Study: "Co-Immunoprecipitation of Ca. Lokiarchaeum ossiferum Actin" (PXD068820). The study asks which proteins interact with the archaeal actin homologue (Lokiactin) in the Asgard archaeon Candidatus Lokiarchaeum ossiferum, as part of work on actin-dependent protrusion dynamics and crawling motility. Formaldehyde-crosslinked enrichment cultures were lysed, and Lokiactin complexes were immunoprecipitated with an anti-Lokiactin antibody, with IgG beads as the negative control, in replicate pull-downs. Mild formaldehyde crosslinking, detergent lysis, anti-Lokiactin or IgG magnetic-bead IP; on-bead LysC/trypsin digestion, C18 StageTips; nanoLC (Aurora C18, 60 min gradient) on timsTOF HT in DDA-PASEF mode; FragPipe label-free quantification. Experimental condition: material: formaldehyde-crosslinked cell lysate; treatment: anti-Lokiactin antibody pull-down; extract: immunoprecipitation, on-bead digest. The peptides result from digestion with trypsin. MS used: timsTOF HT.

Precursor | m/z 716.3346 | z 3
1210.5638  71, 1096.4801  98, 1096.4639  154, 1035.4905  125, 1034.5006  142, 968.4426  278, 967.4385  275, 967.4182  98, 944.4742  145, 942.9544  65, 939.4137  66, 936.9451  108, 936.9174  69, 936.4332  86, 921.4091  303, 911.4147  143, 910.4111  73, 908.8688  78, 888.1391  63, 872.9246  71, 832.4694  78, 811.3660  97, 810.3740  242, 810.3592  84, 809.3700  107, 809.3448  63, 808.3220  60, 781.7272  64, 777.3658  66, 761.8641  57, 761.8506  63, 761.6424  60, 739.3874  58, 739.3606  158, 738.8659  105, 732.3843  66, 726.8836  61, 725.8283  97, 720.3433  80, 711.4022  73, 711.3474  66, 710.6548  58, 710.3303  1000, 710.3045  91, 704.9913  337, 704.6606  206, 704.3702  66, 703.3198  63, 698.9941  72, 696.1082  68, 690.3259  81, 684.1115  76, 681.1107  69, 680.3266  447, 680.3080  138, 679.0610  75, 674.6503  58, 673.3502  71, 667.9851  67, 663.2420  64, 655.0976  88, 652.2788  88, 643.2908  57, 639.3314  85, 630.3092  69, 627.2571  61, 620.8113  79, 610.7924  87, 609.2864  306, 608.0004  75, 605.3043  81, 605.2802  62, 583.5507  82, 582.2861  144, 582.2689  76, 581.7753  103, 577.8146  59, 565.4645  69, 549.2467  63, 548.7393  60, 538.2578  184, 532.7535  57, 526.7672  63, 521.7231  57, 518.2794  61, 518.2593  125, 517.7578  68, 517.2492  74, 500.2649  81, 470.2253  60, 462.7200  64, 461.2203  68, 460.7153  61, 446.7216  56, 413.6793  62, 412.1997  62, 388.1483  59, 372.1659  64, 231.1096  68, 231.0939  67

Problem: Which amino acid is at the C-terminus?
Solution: Lysine (K)

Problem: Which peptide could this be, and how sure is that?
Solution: QFEEHPGILEGTEAADFEK
Match probability: 99%

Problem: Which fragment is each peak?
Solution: {"b(3)-NH3": 388.15, "b(8)-H2O++": 460.72, "b(8)-H2O++ isotope": 461.22, "b(9)-H2O++": 517.25, "b(9)-NH3++": 517.76, "y(4)": 538.26, "y(10)++": 548.74, "b(10)-H2O++": 581.78, "b(10)-NH3++": 582.27, "y(11)++": 605.28, "y(5)": 609.29, "b(11)-NH3++": 610.79, "y(6)": 680.33, "y(13)++": 690.33, "precursor-H2O+++": 710.33, "precursor-NH3+++": 710.65, "b(13)-NH3++": 725.83, "y(14)++": 738.87, "b(7)-NH3": 808.32, "y(7)": 809.37, "y(8)": 910.41, "b(8)-NH3": 921.41, "b(17)++": 936.43, "y(9)": 967.44, "y(9) isotope": 968.44, "b(9)-NH3": 1034.50, "y(10)": 1096.48}

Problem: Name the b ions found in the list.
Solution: b17.

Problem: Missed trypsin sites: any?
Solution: None present.

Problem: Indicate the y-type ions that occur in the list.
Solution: y4, y5, y6, y7, y8, y9, y10, y11, y13 and y14.

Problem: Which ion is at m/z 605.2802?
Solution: m/z 605.2802 is identified as y(11)++, representing the last 11 residues (LEGTEAADFEK), charge 2+.